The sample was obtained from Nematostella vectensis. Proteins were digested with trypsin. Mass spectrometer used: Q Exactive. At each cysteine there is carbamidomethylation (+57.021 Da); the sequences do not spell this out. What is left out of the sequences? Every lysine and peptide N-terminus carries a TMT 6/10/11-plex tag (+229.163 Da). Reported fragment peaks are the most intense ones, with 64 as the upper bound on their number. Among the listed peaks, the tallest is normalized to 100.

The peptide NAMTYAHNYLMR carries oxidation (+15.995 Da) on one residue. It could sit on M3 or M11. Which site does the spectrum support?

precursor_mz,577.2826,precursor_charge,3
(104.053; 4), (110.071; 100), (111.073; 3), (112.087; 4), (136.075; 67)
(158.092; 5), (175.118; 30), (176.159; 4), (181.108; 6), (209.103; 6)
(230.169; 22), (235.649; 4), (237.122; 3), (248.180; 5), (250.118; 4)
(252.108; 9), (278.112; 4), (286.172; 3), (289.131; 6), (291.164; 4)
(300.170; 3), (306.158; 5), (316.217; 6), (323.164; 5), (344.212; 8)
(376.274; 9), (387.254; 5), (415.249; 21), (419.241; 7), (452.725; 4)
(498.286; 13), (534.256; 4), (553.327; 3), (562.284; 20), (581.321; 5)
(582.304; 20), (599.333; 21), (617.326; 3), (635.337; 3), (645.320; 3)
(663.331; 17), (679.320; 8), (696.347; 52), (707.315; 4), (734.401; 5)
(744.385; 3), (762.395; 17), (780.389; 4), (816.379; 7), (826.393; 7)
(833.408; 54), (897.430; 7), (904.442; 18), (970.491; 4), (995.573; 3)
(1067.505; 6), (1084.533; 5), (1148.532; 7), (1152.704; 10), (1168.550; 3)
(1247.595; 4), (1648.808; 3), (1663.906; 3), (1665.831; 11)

It sits on M3: NAM[Oxidation]TYAHNYLMR. With the modification on M3 there is a fit to b3 at 562.284, y4 at 582.304 and y6 at 833.408; with it on M11 there is not.

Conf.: near certain
Peaks accounted for:
immonium M 104.053
immonium H 110.071
immonium H isotope 111.073
immonium R-NH3 112.087
immonium Y 136.075
y1-NH3 158.092
y1 175.118
internal-AH-CO 181.108
internal-AH 209.103
whole tag 230.169
internal-NY-CO 250.118
internal-HN 252.108
internal-NY 278.112
y2-NH3 289.131
y2 306.158
a1 316.217
b1 344.212
a2 387.254
b2 415.249
y3 419.241
y7²⁺ 452.725
b3-CH4SO 498.286
y8²⁺ 534.256
b3 562.284
y4 582.304
b4-CH4SO 599.333
a4 635.337
b4-H2O 645.320
b4 663.331
y5-NH3 679.320
y5 696.347
b5-CH4SO 762.395
y6-NH3 816.379
b5 826.393
y6 833.408
b6 897.430
y7 904.442
b7-CH4SO 970.491
y8 1067.505
b8-CH4SO 1084.533
b8 1148.532
y9 1168.550
b9-CH4SO 1247.595